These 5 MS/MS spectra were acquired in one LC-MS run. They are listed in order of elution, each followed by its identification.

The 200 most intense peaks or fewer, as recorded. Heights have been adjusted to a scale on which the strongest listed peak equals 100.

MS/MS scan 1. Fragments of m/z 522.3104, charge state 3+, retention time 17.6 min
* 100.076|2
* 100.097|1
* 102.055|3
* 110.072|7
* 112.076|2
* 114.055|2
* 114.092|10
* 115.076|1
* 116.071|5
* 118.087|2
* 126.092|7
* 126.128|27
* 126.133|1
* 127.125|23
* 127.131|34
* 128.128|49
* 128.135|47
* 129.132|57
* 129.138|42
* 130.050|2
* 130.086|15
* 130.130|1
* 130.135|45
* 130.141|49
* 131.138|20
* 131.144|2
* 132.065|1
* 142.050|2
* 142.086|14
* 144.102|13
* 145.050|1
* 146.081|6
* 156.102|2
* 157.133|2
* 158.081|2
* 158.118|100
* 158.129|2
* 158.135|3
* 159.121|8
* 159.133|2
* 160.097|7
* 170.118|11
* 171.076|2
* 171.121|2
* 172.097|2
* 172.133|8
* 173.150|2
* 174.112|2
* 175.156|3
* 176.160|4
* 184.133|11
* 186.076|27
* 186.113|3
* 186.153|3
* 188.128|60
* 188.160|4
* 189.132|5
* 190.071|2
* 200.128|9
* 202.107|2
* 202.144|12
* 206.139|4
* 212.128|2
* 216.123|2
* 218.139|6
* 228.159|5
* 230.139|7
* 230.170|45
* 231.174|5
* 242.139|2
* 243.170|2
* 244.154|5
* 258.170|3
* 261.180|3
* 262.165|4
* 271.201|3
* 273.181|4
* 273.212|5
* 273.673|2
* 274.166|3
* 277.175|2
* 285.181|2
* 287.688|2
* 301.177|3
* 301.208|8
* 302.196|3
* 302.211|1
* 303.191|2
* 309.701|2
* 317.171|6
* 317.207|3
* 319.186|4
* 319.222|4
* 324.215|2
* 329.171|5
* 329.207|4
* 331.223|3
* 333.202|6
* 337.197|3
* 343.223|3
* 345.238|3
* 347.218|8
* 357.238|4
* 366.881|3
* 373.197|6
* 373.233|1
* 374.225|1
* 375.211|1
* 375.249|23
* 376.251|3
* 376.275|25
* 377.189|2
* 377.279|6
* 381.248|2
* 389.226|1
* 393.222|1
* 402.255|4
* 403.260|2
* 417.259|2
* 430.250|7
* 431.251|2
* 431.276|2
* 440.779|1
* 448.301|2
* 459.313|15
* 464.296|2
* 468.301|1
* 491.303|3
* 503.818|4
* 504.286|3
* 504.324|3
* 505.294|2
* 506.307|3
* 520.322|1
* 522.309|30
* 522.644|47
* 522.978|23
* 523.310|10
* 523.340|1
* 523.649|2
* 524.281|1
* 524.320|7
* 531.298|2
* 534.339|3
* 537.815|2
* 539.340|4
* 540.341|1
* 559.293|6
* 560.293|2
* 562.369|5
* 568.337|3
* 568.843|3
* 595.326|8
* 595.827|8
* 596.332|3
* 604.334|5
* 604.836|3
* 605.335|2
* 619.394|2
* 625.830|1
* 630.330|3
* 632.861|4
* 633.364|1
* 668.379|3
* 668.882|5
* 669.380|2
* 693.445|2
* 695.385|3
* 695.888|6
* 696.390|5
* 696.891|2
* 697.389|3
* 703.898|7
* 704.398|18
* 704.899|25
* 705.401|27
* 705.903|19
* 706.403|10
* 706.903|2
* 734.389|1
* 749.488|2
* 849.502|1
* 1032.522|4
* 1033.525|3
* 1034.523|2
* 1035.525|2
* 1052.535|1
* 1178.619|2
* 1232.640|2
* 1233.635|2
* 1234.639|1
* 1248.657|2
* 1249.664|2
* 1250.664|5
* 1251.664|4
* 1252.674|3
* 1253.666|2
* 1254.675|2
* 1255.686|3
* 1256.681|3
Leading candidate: [TMT6plex]-AEEASK[TMT6plex]DK[TMT6plex] (good)
Modifications: a TMT 6/10/11-plex tag on the N-terminus, a TMT 6/10/11-plex tag on K6 and a TMT 6/10/11-plex tag on K8
Molecular formula: C59[13C]12H120N13[15N]3O22
Explained intensity: 45%
Organism: Mus musculus
Measured neutral mass: 1563.909 Da
Stretches of unproven order: S5-K6
Fragment assignments: 102.055: immonium E | 126.128: tag reporter | 126.133: tag reporter | 127.125: tag reporter | 127.131: tag reporter | 128.128: tag reporter | 128.135: tag reporter | 129.132: tag reporter | 129.138: tag reporter | 130.130: tag reporter | 130.135: tag reporter | 130.141: tag reporter | 131.138: tag reporter | 131.144: tag reporter | 230.170: intact tag | 231.174: intact tag isotope | 273.212: a1 | 301.208: b1 | 302.211: b1 isotope | 376.275: y1 | 377.279: y1 isotope | 402.255: a2 | 403.260: a2 isotope | 430.250: b2 | 431.251: b2 isotope | 468.301: y4++ | 491.303: y2 | 503.818: y5++ | 504.324: y5++ isotope | 522.309: prec+++ | 522.644: prec+++ isotope | 522.978: prec+++ 2nd isotope | 523.310: prec+++ 3rd isotope | 531.298: a3 | 537.815: b6++ | 559.293: b3 | 560.293: b3 isotope | 568.337: y6++ | 568.843: y6++ isotope | 595.326: b7++ | 595.827: b7++ isotope | 596.332: b7++ 2nd isotope | 630.330: b4 | 632.861: y7++ | 633.364: y7++ isotope

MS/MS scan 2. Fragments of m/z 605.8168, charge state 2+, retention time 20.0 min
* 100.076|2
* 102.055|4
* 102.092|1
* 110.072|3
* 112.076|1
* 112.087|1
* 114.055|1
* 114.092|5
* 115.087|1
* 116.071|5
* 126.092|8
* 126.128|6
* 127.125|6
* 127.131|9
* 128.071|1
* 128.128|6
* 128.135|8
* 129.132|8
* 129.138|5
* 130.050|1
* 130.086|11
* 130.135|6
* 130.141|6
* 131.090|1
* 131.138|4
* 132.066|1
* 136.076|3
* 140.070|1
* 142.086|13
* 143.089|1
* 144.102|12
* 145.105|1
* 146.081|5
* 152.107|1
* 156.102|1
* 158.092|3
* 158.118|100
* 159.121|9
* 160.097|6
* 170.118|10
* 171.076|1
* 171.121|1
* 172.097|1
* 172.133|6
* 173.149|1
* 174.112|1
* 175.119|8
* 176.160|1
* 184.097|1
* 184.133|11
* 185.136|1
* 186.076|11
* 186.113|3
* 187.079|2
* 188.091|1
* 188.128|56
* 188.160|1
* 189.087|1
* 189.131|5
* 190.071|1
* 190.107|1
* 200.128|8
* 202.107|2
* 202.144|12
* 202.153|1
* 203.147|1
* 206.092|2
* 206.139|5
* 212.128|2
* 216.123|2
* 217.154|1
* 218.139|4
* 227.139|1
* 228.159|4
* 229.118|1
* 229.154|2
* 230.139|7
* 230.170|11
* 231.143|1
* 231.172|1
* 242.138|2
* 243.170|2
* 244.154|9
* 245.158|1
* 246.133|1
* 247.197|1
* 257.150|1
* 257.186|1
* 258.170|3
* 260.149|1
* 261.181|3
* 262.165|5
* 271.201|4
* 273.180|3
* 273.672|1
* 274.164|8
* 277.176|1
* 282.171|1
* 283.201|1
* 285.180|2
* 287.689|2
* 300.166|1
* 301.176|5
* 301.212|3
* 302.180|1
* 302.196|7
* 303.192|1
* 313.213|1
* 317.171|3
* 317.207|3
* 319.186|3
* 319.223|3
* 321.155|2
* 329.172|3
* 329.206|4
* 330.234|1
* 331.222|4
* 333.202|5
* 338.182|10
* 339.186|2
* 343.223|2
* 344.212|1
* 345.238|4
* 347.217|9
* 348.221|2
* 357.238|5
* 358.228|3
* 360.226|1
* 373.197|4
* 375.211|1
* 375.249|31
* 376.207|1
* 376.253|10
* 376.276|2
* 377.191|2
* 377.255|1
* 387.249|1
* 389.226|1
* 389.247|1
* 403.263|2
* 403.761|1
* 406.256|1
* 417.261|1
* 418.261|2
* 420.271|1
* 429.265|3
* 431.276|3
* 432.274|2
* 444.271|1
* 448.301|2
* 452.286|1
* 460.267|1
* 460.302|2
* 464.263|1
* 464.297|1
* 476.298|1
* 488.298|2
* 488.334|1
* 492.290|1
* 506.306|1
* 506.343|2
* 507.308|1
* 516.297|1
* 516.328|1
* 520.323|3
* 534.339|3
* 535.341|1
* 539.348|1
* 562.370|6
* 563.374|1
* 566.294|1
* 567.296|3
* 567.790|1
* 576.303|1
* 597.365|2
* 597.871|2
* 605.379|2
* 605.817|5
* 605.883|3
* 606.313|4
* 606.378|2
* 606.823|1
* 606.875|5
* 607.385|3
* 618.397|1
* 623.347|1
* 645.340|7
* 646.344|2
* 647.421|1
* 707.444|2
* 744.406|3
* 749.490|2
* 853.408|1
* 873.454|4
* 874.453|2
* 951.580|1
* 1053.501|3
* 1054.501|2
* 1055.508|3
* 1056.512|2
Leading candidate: [TMT6plex]-QASEVEYR (good)
Modifications: a TMT 6/10/11-plex tag on the N-terminus
Molecular formula: C49[13C]4H84N13[15N]O18
Explained intensity: 19%
Measured neutral mass: 1209.619 Da
Stretches of unproven order: none
Fragment assignments: 102.055: immonium E | 112.087: immonium R-NH3 | 126.128: tag reporter | 127.125: tag reporter | 127.131: tag reporter | 128.128: tag reporter | 128.135: tag reporter | 129.132: tag reporter | 129.138: tag reporter | 130.135: tag reporter | 130.141: tag reporter | 131.138: tag reporter | 136.076: immonium Y | 158.092: y1-NH3 | 175.119: y1 | 230.170: intact tag | 231.172: intact tag isotope | 321.155: y2-NH3 | 330.234: a1 | 338.182: y2 | 339.186: y2 isotope | 358.228: b1 | 429.265: b2 | 488.298: a3 | 516.297: b3 | 566.294: y4 | 605.817: prec++ | 606.313: prec++ isotope | 645.340: b4 | 646.344: b4 isotope | 744.406: b5 | 853.408: y7 | 873.454: b6 | 874.453: b6 isotope

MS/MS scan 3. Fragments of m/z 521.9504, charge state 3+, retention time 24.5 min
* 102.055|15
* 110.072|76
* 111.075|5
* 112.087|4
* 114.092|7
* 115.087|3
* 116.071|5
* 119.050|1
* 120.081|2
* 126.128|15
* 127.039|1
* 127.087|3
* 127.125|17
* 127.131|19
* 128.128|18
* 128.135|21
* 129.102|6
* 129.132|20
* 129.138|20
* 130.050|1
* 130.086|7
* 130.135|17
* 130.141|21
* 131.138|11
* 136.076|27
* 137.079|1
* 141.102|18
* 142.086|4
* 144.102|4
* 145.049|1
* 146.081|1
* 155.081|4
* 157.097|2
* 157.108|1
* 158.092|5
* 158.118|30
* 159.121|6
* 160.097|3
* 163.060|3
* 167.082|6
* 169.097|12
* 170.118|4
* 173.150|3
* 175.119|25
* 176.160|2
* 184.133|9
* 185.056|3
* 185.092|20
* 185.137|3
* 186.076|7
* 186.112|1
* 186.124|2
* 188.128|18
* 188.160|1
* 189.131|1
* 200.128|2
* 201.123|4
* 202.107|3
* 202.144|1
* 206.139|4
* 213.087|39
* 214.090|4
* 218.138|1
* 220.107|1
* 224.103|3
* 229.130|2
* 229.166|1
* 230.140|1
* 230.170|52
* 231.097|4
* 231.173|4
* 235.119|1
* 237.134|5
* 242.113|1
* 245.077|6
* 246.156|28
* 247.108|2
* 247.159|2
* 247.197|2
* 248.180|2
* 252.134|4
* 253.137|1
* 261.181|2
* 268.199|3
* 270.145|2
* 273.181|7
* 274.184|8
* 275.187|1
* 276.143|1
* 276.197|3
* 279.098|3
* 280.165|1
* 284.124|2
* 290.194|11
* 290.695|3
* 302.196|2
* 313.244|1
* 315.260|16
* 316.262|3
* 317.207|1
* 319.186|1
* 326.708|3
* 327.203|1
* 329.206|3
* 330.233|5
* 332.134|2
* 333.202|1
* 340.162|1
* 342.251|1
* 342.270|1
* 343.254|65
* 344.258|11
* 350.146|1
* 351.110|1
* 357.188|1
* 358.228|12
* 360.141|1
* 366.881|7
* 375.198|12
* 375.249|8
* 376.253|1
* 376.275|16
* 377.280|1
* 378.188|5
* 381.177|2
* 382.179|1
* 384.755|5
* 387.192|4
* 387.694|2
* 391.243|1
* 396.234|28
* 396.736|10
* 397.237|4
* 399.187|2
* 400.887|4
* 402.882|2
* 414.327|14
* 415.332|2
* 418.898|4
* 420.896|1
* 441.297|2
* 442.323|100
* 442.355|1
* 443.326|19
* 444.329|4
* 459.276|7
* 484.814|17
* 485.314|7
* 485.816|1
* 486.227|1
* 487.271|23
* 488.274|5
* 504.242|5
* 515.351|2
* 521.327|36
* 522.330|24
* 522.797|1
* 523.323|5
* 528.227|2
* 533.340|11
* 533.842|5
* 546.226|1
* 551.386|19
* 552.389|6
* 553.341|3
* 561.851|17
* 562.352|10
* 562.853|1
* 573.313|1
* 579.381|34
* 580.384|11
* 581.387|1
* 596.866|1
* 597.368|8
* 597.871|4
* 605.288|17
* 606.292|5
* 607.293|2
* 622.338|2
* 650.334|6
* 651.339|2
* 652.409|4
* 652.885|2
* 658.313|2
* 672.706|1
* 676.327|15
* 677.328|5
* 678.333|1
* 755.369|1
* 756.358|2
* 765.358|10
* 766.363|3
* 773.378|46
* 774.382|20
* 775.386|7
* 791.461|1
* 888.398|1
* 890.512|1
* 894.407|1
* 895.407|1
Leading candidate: [TMT6plex]-LVHPDPATEEAR (firm)
Modifications: a TMT 6/10/11-plex tag on the N-terminus
Molecular formula: C65[13C]4H111N18[15N]O22
Explained intensity: 65%
Organism: Mus musculus
Measured neutral mass: 1562.829 Da
Stretches of unproven order: none
Fragment assignments: 102.055: immonium E | 110.072: immonium H | 111.075: immonium H isotope | 112.087: immonium R-NH3 | 126.128: tag reporter | 127.125: tag reporter | 127.131: tag reporter | 128.128: tag reporter | 128.135: tag reporter | 129.132: tag reporter | 129.138: tag reporter | 130.135: tag reporter | 130.141: tag reporter | 131.138: tag reporter | 141.102: int(PA-CO) | 157.108: y1-H2O | 158.092: y1-NH3 | 169.097: int(PA) | 175.119: y1 | 185.092: int(PD-CO) | 213.087: int(PD) | 214.090: int(PD) isotope | 229.130: y2-NH3 | 230.170: intact tag | 231.097: int(TE) | 231.173: intact tag isotope | 235.119: int(HP) | 237.134: int(VH) | 246.156: y2 | 247.159: y2 isotope | 252.134: int(PAT-H2O) | 253.137: int(PAT-H2O) isotope | 270.145: int(PAT) | 284.124: int(DPA) | 290.194: b3++ | 290.695: b3++ isotope | 315.260: a1 | 316.262: a1 isotope | 343.254: b1 | 344.258: b1 isotope | 350.146: int(HPD) | 357.188: y3-H2O | 360.141: int(TEE) | 375.198: y3 | 378.188: y7-H2O++ | 381.177: int(PDPA) | 387.192: y7++ | 387.694: y7++ isotope | 396.234: b5++ | 396.736: b5++ isotope | 397.237: b5++ 2nd isotope | 399.187: int(PATE) | 414.327: a2 | 415.332: a2 isotope | 442.323: b2 | 443.326: b2 isotope | 444.329: b2 2nd isotope | 486.227: y4-H2O | 504.242: y4 | 528.227: int(PATEE) | 551.386: a3 | 552.389: a3 isotope | 579.381: b3 | 580.384: b3 isotope | 581.387: b3 2nd isotope | 605.288: y5 | 606.292: y5 isotope | 607.293: y5 2nd isotope | 658.313: y6-H2O | 676.327: y6 | 677.328: y6 isotope | 678.333: y6 2nd isotope | 755.369: y7-H2O | 756.358: y7-NH3 | 773.378: y7 | 774.382: y7 isotope | 775.386: y7 2nd isotope | 791.461: b5 | 888.398: y8

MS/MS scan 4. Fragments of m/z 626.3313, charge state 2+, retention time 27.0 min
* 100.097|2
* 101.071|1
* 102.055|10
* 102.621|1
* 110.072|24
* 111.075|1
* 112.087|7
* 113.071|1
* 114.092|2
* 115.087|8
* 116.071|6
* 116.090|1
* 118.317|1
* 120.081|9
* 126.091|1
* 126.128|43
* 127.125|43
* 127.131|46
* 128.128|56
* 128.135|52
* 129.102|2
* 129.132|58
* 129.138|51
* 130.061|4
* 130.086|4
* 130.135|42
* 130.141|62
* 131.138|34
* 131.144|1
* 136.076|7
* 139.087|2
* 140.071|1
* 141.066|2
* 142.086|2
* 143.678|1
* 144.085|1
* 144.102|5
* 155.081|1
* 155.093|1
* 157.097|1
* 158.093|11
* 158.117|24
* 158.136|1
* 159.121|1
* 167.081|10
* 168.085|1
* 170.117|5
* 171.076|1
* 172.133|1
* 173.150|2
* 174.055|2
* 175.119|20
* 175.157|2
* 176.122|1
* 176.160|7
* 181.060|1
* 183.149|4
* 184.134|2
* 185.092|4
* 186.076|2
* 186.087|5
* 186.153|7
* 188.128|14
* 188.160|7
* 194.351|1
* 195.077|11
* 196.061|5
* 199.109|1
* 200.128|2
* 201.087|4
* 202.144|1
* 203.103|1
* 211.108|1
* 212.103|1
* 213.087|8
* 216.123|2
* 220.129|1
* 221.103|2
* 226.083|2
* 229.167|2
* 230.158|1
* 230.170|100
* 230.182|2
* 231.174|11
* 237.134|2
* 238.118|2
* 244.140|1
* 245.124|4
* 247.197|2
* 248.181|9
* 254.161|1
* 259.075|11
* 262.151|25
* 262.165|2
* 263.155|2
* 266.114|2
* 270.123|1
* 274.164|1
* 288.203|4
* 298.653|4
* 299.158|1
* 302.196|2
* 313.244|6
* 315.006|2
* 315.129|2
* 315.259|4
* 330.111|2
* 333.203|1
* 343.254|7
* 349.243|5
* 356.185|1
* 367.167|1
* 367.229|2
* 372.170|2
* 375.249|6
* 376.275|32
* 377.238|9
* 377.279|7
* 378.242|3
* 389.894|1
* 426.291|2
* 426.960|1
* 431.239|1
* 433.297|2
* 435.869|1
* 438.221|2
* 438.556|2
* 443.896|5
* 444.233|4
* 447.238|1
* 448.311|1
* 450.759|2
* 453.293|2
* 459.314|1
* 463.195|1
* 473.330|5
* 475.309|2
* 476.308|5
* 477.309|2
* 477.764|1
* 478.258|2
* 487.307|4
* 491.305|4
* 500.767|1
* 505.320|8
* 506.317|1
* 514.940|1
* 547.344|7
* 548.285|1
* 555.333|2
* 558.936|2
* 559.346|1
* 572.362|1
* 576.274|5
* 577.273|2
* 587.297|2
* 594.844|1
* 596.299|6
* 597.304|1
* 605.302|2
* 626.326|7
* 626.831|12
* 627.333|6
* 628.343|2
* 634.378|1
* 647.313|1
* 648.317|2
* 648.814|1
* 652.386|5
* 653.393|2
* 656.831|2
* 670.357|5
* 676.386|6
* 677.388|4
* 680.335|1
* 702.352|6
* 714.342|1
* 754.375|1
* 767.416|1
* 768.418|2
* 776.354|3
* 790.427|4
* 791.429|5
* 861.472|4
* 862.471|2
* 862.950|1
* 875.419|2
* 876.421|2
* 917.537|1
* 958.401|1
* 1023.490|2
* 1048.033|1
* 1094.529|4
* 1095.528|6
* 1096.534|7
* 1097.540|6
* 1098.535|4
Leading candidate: [TMT6plex]-FVAENAESR (firm)
Modifications: a TMT 6/10/11-plex tag on the N-terminus
Molecular formula: C51[13C]4H87N14[15N]O18
Explained intensity: 59%
Organism: Mus musculus
Measured neutral mass: 1250.648 Da
Stretches of unproven order: none
Fragment assignments: 102.055: immonium E | 112.087: immonium R-NH3 | 120.081: immonium F | 126.128: tag reporter | 127.125: tag reporter | 127.131: tag reporter | 128.128: tag reporter | 128.135: tag reporter | 129.132: tag reporter | 129.138: tag reporter | 130.135: tag reporter | 130.141: tag reporter | 131.138: tag reporter | 131.144: tag reporter | 158.093: y1-NH3 | 175.119: y1 | 176.122: y1 isotope | 230.170: intact tag | 231.174: intact tag isotope | 244.140: y2-H2O | 245.124: y2-NH3 | 262.151: y2 | 263.155: y2 isotope | 349.243: a1 | 377.238: b1 | 378.242: b1 isotope | 448.311: a2 | 476.308: b2 | 477.309: b2 isotope | 547.344: b3 | 576.274: y5 | 577.273: y5 isotope | 626.326: prec++ | 676.386: b4 | 677.388: b4 isotope | 776.354: y7 | 790.427: b5 | 861.472: b6 | 862.471: b6 isotope | 875.419: y8 | 876.421: y8 isotope

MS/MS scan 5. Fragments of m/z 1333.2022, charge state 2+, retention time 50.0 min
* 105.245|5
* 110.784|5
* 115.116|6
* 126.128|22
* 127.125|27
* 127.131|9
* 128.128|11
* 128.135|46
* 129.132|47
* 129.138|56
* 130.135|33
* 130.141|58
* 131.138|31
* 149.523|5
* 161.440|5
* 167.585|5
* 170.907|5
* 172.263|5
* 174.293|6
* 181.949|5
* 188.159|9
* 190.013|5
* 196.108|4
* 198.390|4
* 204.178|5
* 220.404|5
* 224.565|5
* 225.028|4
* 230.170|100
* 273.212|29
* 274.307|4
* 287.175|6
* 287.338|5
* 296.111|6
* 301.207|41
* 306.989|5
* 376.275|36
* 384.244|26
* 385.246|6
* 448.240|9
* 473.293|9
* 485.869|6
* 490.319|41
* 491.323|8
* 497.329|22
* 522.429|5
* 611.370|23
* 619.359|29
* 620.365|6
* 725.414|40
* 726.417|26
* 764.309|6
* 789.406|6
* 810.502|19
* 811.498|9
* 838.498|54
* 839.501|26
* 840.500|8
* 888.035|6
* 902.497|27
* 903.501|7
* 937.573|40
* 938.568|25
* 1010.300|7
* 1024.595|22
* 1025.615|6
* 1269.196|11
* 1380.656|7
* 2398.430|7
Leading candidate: [TMT6plex]-AM[Oxidation]LNNLVSPSSGQM[Oxidation]ELLENK[TMT6plex] (good)
Modifications: a TMT 6/10/11-plex tag on the N-terminus, oxidation on M2, oxidation on M14 and a TMT 6/10/11-plex tag on K20
Molecular formula: C107[13C]8H195N27[15N]2O38S2
Explained intensity: 77%
Organism: Mus musculus
Measured neutral mass: 2664.390 Da
Stretches of unproven order: L3-N5, V7-L17
Fragment assignments: 126.128: tag reporter | 127.125: tag reporter | 127.131: tag reporter | 128.128: tag reporter | 128.135: tag reporter | 129.132: tag reporter | 129.138: tag reporter | 130.135: tag reporter | 130.141: tag reporter | 131.138: tag reporter | 230.170: intact tag | 273.212: a1 | 301.207: b1 | 376.275: y1 | 384.244: b2-CH4SO | 385.246: b2-CH4SO isotope | 448.240: b2 | 473.293: y2-NH3 | 490.319: y2 | 491.323: y2 isotope | 497.329: b3-CH4SO | 611.370: b4-CH4SO | 619.359: y3 | 620.365: y3 isotope | 725.414: b5-CH4SO | 726.417: b5-CH4SO isotope | 789.406: b5 | 838.498: b6-CH4SO | 839.501: b6-CH4SO isotope | 840.500: b6-CH4SO 2nd isotope | 902.497: b6 | 903.501: b6 isotope | 1024.595: b8-CH4SO

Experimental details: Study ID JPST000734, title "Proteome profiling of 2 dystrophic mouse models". Species sampled: Mus musculus. Proteins were digested with trypsin. The fragmentation method was HCD, and the measurements were made on Q Exactive.